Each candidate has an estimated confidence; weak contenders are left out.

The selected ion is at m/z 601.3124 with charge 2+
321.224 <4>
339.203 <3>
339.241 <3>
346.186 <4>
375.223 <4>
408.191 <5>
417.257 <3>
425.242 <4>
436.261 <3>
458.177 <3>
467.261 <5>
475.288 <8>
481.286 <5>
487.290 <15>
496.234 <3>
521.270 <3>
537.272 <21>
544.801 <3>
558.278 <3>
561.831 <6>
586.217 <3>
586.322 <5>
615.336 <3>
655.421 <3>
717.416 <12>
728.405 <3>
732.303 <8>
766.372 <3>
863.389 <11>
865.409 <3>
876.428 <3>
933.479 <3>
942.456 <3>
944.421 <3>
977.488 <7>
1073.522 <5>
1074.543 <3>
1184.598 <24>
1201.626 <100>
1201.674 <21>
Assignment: KPIDVNC(cam)DLK
ID confidence: probable, 90%
Formula: C51H88N14O17S | Calculated mass: 1200.6173 Da | Bonds covered: 3 of 9 | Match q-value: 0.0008 | Neutral mass: 1200.610 Da
Fragment annotation: 1201.63 is parent+; 537.27 is y9++; 863.39 is y7+; 1073.52 is y9+; 321.22 is b3-H2O+; 375.22 is y3+; 339.24 is b3+; 436.26 is b4-H2O+

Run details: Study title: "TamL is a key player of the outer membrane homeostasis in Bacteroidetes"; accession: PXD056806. In terms of species, the sample is from Flavobacterium johnsoniae. The peptides result from digestion with trypsin. Instrument used: timsTOF Pro.